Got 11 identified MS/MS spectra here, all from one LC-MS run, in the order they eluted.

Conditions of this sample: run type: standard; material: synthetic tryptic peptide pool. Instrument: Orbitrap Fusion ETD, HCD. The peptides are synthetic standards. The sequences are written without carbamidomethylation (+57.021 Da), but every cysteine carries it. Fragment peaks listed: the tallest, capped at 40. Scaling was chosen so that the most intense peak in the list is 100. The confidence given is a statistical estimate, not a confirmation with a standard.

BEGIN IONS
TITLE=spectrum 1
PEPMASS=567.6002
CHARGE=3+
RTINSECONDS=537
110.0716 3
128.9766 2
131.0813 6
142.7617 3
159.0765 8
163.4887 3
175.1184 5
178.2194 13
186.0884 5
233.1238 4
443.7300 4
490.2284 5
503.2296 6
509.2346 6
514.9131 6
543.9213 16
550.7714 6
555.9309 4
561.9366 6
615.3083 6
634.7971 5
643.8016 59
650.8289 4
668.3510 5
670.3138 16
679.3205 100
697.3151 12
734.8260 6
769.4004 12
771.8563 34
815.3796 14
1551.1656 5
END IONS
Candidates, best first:
- ASGQAGEGHHTGDLAHR	0.99
Modified residues: none
Molecular formula: C68H105N27O25
Precursor error: +0.8 ppm
Intensity explained: 80%
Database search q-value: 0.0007
Observed mass: 1699.779 Da
Order taken from the database: G3-Q4, G6-E7, G8-H10, G12-H16
Assigned peaks: [(679.3205, "y_13++"), (643.8016, "y_12++"), (771.8563, "y_15++"), (543.9213, "y_16+++"), (670.3138, "y_13-H2O++"), (815.3796, "y_16++"), (769.4004, "y_7"), (159.0765, "b_2"), (734.8260, "y_14-NH3++"), (550.7714, "y_10++"), (561.9366, "prec-NH3+++"), (514.9131, "y_15+++"), (131.0813, "a_2"), (668.3510, "y_6"), (175.1184, "y_1"), (634.7971, "y_12-H2O++"), (186.0884, "internal GQ"), (110.0716, "imm. H")]

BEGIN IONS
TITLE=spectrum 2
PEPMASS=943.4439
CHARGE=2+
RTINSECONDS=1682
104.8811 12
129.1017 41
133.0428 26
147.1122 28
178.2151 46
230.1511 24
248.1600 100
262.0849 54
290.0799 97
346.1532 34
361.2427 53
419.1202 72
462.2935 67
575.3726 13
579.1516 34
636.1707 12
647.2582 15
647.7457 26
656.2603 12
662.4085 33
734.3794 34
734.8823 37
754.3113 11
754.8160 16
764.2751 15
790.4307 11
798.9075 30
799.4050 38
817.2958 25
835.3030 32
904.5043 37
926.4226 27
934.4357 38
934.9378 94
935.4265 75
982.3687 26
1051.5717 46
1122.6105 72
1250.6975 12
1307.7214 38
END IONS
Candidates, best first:
- CEECGKAFNQSLTLTK	0.99
Modified residues: only the fixed ones
Molecular formula: C78H128N22O28S2
Precursor error: +1.2 ppm
Intensity explained: 94%
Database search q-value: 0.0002
Observed mass: 1884.873 Da
Order taken from the database: C1-E2, N9-Q10
Assigned peaks: [(248.1600, "y_2"), (290.0799, "b_2"), (934.9378, "prec-NH3++"), (935.4265, "prec-NH3++ 13C"), (1122.6105, "y_10"), (419.1202, "b_3"), (462.2935, "y_4"), (262.0849, "a_2"), (361.2427, "y_3"), (1051.5717, "y_9"), (129.1017, "y_1-H2O"), (799.4050, "y_14++ 13C"), (934.4357, "prec-H2O++"), (1307.7214, "y_12"), (734.8823, "y_13++ 13C"), (904.5043, "y_8"), (346.1532, "internal CGK"), (579.1516, "b_4"), (734.3794, "y_13++"), (662.4085, "y_6"), (835.3030, "b_7"), (798.9075, "y_14++"), (147.1122, "y_1"), (982.3687, "b_8"), (133.0428, "a_1"), (647.7457, "b_11-NH3++"), (817.2958, "b_7-H2O"), (230.1511, "y_2-H2O"), (754.8160, "b_13-NH3++"), (764.2751, "b_6"), (647.2582, "b_11-H2O++"), (575.3726, "y_5"), (1250.6975, "y_11"), (656.2603, "b_11++"), (636.1707, "b_5"), (754.3113, "b_13-H2O++")]

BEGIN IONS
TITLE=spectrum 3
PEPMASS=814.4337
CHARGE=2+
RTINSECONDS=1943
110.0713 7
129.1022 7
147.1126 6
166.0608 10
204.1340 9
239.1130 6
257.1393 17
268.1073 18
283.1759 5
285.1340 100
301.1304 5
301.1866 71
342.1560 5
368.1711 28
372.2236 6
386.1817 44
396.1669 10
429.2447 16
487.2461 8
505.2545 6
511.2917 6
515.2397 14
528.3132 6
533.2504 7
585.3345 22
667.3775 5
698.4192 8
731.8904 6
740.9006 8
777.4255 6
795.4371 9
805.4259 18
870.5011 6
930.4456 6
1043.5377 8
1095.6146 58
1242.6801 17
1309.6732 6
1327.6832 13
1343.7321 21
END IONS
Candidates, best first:
- FHTFPQTAIGVGAPGK	0.99
Modified residues: none
Molecular formula: C76H114N20O20
Precursor error: +0.6 ppm
Intensity explained: 88%
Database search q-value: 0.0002
Observed mass: 1626.853 Da
Order taken from the database: P5-Q6, T7-A8
Assigned peaks: [(285.1340, "b_2"), (301.1866, "y_3"), (1095.6146, "y_12"), (386.1817, "b_3"), (368.1711, "b_3-H2O"), (585.3345, "y_7"), (1343.7321, "y_14"), (805.4259, "prec-H2O++"), (1242.6801, "y_13"), (257.1393, "a_2"), (429.2447, "y_5"), (515.2397, "b_4-H2O"), (1327.6832, "b_13"), (204.1340, "y_2"), (740.9006, "y_15++"), (1043.5377, "b_9"), (698.4192, "y_8"), (110.0713, "imm. H"), (129.1022, "y_1-H2O"), (533.2504, "b_4"), (372.2236, "y_4"), (731.8904, "y_15-H2O++"), (147.1126, "y_1"), (239.1130, "internal HT"), (528.3132, "y_6"), (1309.6732, "b_13-H2O"), (870.5011, "y_10"), (511.2917, "y_6-NH3"), (930.4456, "b_8"), (505.2545, "a_4"), (283.1759, "y_3-H2O")]

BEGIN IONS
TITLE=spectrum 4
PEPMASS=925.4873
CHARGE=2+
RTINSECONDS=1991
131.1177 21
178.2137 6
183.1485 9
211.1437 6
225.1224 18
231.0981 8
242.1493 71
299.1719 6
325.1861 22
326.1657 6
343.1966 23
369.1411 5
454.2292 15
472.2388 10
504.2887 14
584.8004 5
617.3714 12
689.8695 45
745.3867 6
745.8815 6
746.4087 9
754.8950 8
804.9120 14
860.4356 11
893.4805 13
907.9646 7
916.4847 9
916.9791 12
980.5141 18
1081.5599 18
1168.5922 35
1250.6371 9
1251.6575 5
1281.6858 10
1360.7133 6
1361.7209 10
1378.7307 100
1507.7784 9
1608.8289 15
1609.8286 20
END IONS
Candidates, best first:
- LQTEPLSTSFEISRNK	0.99
Modified residues: none
Molecular formula: C80H132N22O28
Precursor error: +1.0 ppm
Intensity explained: 89%
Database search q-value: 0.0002
Observed mass: 1848.960 Da
Order taken from the database: L1-Q2, S13-K16
Assigned peaks: [(1378.7307, "y_12"), (242.1493, "b_2"), (689.8695, "y_12++"), (1168.5922, "y_10"), (343.1966, "b_3"), (325.1861, "b_3-H2O"), (1609.8286, "y_14 13C"), (980.5141, "y_8"), (225.1224, "b_2-NH3"), (1081.5599, "y_9"), (1608.8289, "y_14"), (454.2292, "b_4-H2O"), (504.2887, "y_4"), (804.9120, "y_14++"), (893.4805, "y_7"), (916.9791, "prec-NH3++"), (617.3714, "y_5"), (860.4356, "y_15-NH3++"), (1281.6858, "y_11"), (472.2388, "b_4"), (1361.7209, "y_12-H2O 13C"), (746.4087, "y_6"), (183.1485, "internal PL-CO"), (916.4847, "prec-H2O++"), (1507.7784, "y_13"), (231.0981, "internal TE"), (745.8815, "y_13-NH3++"), (1360.7133, "y_12-H2O"), (745.3867, "y_13-H2O++"), (211.1437, "internal PL"), (584.8004, "y_10++")]

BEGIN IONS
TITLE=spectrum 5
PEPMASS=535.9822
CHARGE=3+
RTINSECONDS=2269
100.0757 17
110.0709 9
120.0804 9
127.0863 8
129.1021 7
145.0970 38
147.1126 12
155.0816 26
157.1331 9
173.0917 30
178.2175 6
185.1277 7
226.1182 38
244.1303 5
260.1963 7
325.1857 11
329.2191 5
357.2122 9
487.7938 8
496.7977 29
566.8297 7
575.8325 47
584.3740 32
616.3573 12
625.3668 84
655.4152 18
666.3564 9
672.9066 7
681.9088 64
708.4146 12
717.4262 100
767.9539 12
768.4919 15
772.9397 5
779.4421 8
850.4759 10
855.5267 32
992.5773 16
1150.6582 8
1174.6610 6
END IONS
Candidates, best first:
- ATALVSAHSLAPLNLK	0.99
Modified residues: none
Molecular formula: C72H124N20O21
Precursor error: -0.1 ppm
Intensity explained: 90%
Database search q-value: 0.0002
Observed mass: 1604.925 Da
Order taken from the database: S6-A7, P12-N14
Assigned peaks: [(717.4262, "y_14++"), (625.3668, "y_12++"), (681.9088, "y_13++"), (575.8325, "y_11++"), (145.0970, "a_2"), (226.1182, "b_3-H2O"), (584.3740, "y_5"), (855.5267, "y_8"), (173.0917, "b_2"), (496.7977, "y_9++"), (155.0816, "b_2-H2O"), (655.4152, "y_6"), (992.5773, "y_9"), (768.4919, "y_7"), (147.1126, "y_1"), (616.3573, "y_12-H2O++"), (708.4146, "y_14-H2O++"), (767.9539, "y_15++"), (325.1857, "internal PLN"), (110.0709, "imm. H"), (157.1331, "internal AL-CO"), (357.2122, "b_4"), (1150.6582, "y_11"), (487.7938, "y_9-H2O++"), (129.1021, "y_1-H2O"), (185.1277, "internal AL"), (260.1963, "y_2"), (672.9066, "y_13-H2O++"), (566.8297, "y_11-H2O++"), (244.1303, "b_3"), (329.2191, "a_4")]

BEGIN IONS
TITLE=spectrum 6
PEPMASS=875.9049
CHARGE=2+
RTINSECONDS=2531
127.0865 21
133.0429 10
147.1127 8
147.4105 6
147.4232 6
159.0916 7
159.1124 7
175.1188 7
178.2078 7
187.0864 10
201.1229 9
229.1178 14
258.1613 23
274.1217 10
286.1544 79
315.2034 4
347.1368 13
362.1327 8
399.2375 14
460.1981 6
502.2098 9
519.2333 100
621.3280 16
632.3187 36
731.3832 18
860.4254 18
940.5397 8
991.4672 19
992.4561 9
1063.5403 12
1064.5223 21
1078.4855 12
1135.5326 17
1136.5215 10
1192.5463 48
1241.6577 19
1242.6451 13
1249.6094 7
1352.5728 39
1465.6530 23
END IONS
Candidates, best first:
- VWLCGGSMEVLPCSR	0.99
Modified residues: only the fixed ones
Molecular formula: C74H119N21O22S3
Precursor error: -2.8 ppm
Intensity explained: 74%
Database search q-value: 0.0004
Observed mass: 1749.795 Da
Order taken from the database: V1-W2, P12-S14
Assigned peaks: [(519.2333, "y_4"), (286.1544, "b_2"), (1192.5463, "y_11"), (1352.5728, "y_12"), (632.3187, "y_5"), (258.1613, "a_2"), (1465.6530, "y_13"), (991.4672, "y_8"), (860.4254, "y_7"), (731.3832, "y_6"), (1135.5326, "y_10"), (229.1178, "internal EV"), (399.2375, "b_3"), (1078.4855, "y_9"), (1136.5215, "y_10 13C"), (133.0429, "imm. C(cam)"), (274.1217, "internal LC"), (502.2098, "y_4-NH3"), (201.1229, "internal EV-CO"), (992.4561, "y_8 13C"), (175.1188, "y_1"), (159.0916, "imm. W"), (460.1981, "internal WLC")]

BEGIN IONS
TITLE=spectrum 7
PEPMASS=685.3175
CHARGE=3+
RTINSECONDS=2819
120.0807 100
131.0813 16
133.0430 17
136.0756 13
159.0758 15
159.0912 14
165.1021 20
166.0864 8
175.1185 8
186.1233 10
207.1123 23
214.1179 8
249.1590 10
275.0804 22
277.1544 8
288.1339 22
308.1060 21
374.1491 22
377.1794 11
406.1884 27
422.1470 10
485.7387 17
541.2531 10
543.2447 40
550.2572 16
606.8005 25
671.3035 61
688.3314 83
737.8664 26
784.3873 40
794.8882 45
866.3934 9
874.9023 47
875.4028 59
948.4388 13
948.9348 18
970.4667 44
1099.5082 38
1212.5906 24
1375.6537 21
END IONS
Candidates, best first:
- ASFCNVYLEWIQHCAR	0.99
Modified residues: only the fixed ones
Molecular formula: C91H132N26O25S2
Precursor error: +0.4 ppm
Intensity explained: 95%
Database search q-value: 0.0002
Observed mass: 2052.931 Da
Order taken from the database: A1-S2, C14-A15
Assigned peaks: [(120.0807, "imm. F"), (688.3314, "y_10++"), (671.3035, "y_5"), (875.4028, "y_13++ 13C"), (874.9023, "y_13++"), (794.8882, "y_12++"), (970.4667, "y_7"), (543.2447, "y_4"), (784.3873, "y_6"), (1099.5082, "y_8"), (406.1884, "y_3"), (737.8664, "y_11++"), (606.8005, "y_9++"), (1212.5906, "y_9"), (288.1339, "b_3-H2O"), (374.1491, "internal CNV"), (275.0804, "internal CN"), (308.1060, "internal FC"), (1375.6537, "y_10"), (948.9348, "y_14++ 13C"), (485.7387, "y_7++"), (133.0430, "imm. C(cam)"), (550.2572, "y_8++"), (131.0813, "a_2"), (159.0758, "b_2"), (159.0912, "imm. W"), (136.0756, "imm. Y"), (948.4388, "y_14++"), (377.1794, "internal NVY"), (422.1470, "internal FCN"), (186.1233, "internal NV-CO"), (541.2531, "y_8-H2O++"), (249.1590, "internal YL-CO"), (866.3934, "y_13-NH3++"), (277.1544, "internal YL"), (214.1179, "internal NV"), (175.1185, "y_1")]

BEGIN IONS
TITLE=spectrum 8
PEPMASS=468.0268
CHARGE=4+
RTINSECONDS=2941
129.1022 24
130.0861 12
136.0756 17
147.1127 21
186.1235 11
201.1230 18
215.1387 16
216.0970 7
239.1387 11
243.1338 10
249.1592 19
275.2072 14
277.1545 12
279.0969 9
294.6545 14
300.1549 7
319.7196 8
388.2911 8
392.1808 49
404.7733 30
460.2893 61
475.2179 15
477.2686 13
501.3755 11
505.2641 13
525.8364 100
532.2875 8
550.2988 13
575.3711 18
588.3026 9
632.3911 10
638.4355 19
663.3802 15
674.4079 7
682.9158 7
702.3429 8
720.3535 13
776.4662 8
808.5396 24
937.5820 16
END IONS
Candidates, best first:
- IYDITNVLEGIHLIKK	0.99
Modified residues: none
Molecular formula: C87H145N21O24
Precursor error: +0.5 ppm
Intensity explained: 84%
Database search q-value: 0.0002
Observed mass: 1868.078 Da
Order taken from the database: I1-Y2, G10-I11
Assigned peaks: [(525.8364, "y_9++"), (460.2893, "y_8-H2O++"), (392.1808, "b_3"), (404.7733, "y_7++"), (808.5396, "y_7"), (129.1022, "y_1-H2O"), (147.1127, "y_1"), (638.4355, "y_5"), (249.1592, "a_2"), (575.3711, "y_10++"), (136.0756, "imm. Y"), (937.5820, "y_8"), (215.1387, "internal IT"), (275.2072, "y_2"), (477.2686, "a_4"), (720.3535, "b_6"), (505.2641, "b_4"), (277.1545, "b_2"), (130.0861, "y_1-NH3"), (501.3755, "y_4"), (243.1338, "internal LE"), (632.3911, "y_11++"), (588.3026, "b_5-H2O"), (279.0969, "internal YD"), (702.3429, "b_6-H2O"), (388.2911, "y_3"), (319.7196, "y_5++"), (300.1549, "internal LEG"), (216.0970, "internal TN"), (674.4079, "y_12-NH3++"), (682.9158, "y_12++")]

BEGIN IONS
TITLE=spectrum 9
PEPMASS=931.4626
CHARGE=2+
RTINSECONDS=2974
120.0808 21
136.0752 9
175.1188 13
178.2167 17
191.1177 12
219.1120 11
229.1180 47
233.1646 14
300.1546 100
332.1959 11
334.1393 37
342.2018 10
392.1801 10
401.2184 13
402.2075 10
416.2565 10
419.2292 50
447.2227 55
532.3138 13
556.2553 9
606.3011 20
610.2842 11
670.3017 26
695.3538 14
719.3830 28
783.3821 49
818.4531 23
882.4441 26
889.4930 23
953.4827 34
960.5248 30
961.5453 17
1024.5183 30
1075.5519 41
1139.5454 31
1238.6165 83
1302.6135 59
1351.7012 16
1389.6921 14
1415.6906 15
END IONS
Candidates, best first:
- LDAFIYDAAVLNYM(ox)AR	0.99
Modified residues: oxidation on M14
Molecular formula: C85H128N20O25S
Precursor error: +1.4 ppm
Intensity explained: 87%
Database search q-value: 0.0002
Observed mass: 1860.911 Da
Order taken from the database: L1-D2, Y13-A15
Assigned peaks: [(300.1546, "b_3"), (1238.6165, "y_11-CH4SO"), (1302.6135, "y_11"), (447.2227, "b_4"), (419.2292, "a_4"), (783.3821, "y_6"), (229.1180, "b_2"), (1075.5519, "y_10-CH4SO"), (334.1393, "internal DAF"), (953.4827, "y_8"), (1139.5454, "y_10"), (1024.5183, "y_9"), (960.5248, "y_9-CH4SO"), (719.3830, "y_6-CH4SO"), (882.4441, "y_7"), (670.3017, "y_5"), (818.4531, "y_7-CH4SO"), (889.4930, "y_8-CH4SO"), (120.0808, "imm. F"), (606.3011, "y_5-CH4SO"), (1351.7012, "y_12-CH4SO"), (1415.6906, "y_12"), (175.1188, "y_1"), (191.1177, "internal AF-CO"), (332.1959, "internal AFI"), (219.1120, "internal AF"), (392.1801, "internal IYD"), (556.2553, "y_4"), (136.0752, "imm. Y")]

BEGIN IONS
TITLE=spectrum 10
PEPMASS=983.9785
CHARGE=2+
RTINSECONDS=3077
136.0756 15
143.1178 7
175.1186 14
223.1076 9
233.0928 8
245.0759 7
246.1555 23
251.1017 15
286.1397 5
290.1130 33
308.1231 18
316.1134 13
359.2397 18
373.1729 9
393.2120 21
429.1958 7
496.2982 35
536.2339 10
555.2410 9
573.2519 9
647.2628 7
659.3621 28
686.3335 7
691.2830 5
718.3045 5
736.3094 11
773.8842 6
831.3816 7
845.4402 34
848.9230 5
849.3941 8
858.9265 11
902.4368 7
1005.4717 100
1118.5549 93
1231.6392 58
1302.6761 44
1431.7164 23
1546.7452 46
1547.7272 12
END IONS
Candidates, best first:
- YSGIDEALLCWYHIAR	0.99
Modified residues: only the fixed ones
Molecular formula: C90H131N23O25S
Precursor error: +0.9 ppm
Intensity explained: 91%
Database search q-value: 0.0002
Observed mass: 1965.942 Da
Order taken from the database: none
Assigned peaks: [(1005.4717, "y_7"), (1118.5549, "y_8"), (1231.6392, "y_9"), (1546.7452, "y_12"), (1302.6761, "y_10"), (496.2982, "y_4"), (845.4402, "y_6"), (290.1130, "b_3-H2O"), (659.3621, "y_5"), (1431.7164, "y_11"), (246.1555, "y_2"), (308.1231, "b_3"), (359.2397, "y_3"), (251.1017, "b_2"), (136.0756, "imm. Y"), (175.1186, "y_1"), (316.1134, "internal DEA"), (1547.7272, "y_12 13C"), (736.3094, "b_7"), (858.9265, "y_14++"), (536.2339, "b_5"), (373.1729, "internal SGID"), (223.1076, "a_2"), (233.0928, "b_2-H2O"), (849.3941, "b_8"), (831.3816, "b_8-H2O"), (429.1958, "internal IDEA"), (902.4368, "y_15++"), (647.2628, "b_6-H2O"), (245.0759, "internal DE"), (718.3045, "b_7-H2O"), (286.1397, "internal GID")]

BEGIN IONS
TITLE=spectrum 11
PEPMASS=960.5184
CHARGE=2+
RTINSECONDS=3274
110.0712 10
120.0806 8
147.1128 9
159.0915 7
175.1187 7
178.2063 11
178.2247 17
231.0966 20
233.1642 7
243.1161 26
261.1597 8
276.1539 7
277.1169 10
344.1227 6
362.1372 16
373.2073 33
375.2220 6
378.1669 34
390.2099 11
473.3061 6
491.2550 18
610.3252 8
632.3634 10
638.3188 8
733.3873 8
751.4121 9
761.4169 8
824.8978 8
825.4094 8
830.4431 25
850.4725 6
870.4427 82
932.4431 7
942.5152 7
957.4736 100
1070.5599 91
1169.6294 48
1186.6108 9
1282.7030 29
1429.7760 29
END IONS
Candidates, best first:
- TEFIFLVLSPNQEVQR	0.99
Modified residues: none
Molecular formula: C88H138N22O26
Precursor error: +3.6 ppm
Intensity explained: 69%
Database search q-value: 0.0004
Observed mass: 1919.022 Da
Order taken from the database: T1-E2, P10-Q15
Assigned peaks: [(957.4736, "y_8"), (1070.5599, "y_9"), (870.4427, "y_7"), (1169.6294, "y_10"), (378.1669, "b_3"), (1282.7030, "y_11"), (1429.7760, "y_12"), (231.0966, "b_2"), (491.2550, "b_4"), (277.1169, "internal EF"), (751.4121, "b_6"), (120.0806, "imm. F"), (610.3252, "a_5"), (638.3188, "b_5"), (261.1597, "internal FI"), (733.3873, "b_6-H2O"), (233.1642, "internal FI-CO"), (175.1187, "y_1"), (473.3061, "internal IFLV"), (850.4725, "b_7")]